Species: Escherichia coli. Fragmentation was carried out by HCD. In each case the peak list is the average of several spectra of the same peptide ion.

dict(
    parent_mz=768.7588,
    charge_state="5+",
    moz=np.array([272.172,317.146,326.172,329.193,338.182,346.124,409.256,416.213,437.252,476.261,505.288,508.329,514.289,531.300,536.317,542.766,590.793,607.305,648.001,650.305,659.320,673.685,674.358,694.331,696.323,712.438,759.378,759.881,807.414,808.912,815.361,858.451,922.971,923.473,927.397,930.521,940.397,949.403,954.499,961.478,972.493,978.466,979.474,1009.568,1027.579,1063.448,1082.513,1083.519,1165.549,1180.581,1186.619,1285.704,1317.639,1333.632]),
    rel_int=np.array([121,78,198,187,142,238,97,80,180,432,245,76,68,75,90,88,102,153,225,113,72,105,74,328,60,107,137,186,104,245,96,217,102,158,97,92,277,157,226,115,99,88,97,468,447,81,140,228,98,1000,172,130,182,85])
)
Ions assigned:
m/z 272.172: y2 +PR
m/z 329.193: y3 +G
m/z 476.261: y4 +F
m/z 607.305: y5 +M
m/z 694.331: y6 +S
m/z 807.414: y7 +I
m/z 954.499: y8 +F
m/z 1180.581: y10 +PE
m/z 590.793: y10²⁺
m/z 1317.639: y11 +H
m/z 659.320: y11²⁺
m/z 759.378: y13²⁺ +SL
m/z 808.912: y14²⁺ +V
m/z 858.451: y15²⁺ +V
m/z 922.971: y16²⁺ +E
m/z 648.001: y17³⁺ +P
m/z 1165.549: y30³⁺
m/z 346.124: b3 +TDE
m/z 1333.632: b11
m/z 326.172: PEV internal
m/z 338.182: SLH internal
m/z 437.252: VSLH internal
m/z 759.881: y13²⁺ isotope
m/z 923.473: y16²⁺ isotope
Leading candidate: TDEVLC(cam)LN(deam)HHIC(cam)C(cam)SGTPEVVSLHPEFISMFGPR (almost certain, 99%)
Mods: carbamidomethylation on C6, deamidation on N8, carbamidomethylation on C12 and carbamidomethylation on C13; Chemical formula: C166H255N45O52S4; Matched intensity: 55%; Bond coverage: 16 of 32; Taxon: Escherichia coli